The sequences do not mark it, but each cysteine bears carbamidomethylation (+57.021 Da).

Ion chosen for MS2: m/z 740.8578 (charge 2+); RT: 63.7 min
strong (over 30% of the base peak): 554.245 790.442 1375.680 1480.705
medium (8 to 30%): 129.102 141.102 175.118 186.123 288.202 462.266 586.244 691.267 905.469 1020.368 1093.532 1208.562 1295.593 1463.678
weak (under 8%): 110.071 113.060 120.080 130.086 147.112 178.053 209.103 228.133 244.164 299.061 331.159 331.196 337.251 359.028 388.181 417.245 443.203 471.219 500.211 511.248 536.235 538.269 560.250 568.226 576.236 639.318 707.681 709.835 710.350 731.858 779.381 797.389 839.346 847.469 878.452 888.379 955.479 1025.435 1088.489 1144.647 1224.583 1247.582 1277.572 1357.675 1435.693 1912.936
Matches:
  GKSDGMDPYIELR [99%]
Formula: C63H101N17O22S | Explained intensity: 48% | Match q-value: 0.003 | Protein: Chemokine subfamily B Cys-X-Cys (Ppbp, Q9EQI5) | Order not fixed by the main ion series: G1-K2, G5-M6, P8-I10
Ion assignments: {"y1": 175.118, "b2": 186.123, "y2": 288.202, "internal-KSD": 331.159, "b4": 388.181, "y3": 417.245, "y9-H2O++": 538.269, "b7": 691.267, "y6": 790.442, "y7": 905.469, "y9": 1093.532, "y10": 1208.562, "y11-H2O": 1277.572, "y11": 1295.593, "precursor": 1480.705}

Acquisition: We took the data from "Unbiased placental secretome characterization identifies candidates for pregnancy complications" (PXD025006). The biological material was derived from Mus musculus. The study characterises the proteins secreted by mouse placental endocrine (junctional zone) trophoblasts to build a placental secretome map and find candidate biomarkers of pregnancy complications. Conditioned media and cells of primary trophoblast cultures, FACS-sorted endocrine trophoblasts, and plasma from pregnant and non-pregnant mice were analysed by LC-MS/MS. The protease here was trypsin. Spectra were acquired on Q Exactive.